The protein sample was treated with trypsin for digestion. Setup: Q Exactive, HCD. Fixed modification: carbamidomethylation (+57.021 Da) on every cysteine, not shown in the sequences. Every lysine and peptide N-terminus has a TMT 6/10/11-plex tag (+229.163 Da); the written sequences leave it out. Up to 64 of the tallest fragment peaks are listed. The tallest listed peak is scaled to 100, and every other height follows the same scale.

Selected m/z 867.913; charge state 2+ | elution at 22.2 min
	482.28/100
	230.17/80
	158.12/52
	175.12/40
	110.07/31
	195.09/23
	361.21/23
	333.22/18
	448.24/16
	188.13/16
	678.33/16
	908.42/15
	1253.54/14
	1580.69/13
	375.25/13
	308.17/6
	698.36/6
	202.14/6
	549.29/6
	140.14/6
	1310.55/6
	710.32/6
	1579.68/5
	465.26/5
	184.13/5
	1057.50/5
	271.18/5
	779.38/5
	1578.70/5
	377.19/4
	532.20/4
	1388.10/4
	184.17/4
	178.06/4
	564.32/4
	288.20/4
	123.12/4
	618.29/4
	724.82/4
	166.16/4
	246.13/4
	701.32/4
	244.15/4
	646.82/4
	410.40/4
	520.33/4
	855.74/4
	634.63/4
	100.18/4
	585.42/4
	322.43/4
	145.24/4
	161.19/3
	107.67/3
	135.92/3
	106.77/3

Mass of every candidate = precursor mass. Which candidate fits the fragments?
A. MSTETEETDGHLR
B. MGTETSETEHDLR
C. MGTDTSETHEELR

Answer: A
How many b and y ions does each candidate match? 13 for A, 3 for B and 3 for C.

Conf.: 0.99
Fragment assignments:
y1: 175.12
y2: 288.20
y4: 482.28
y6: 698.36
y9: 1057.50
b1: 361.21
b2: 448.24
b3: 549.29
b4: 678.33
b5: 779.38
b6: 908.42
b9: 1253.54
b10: 1310.55
y2-17: 271.18
y4-17: 465.26
a1: 333.22
internal-GH: 195.09
internal-GHL: 308.17
imm. H: 110.07
intact tag: 230.17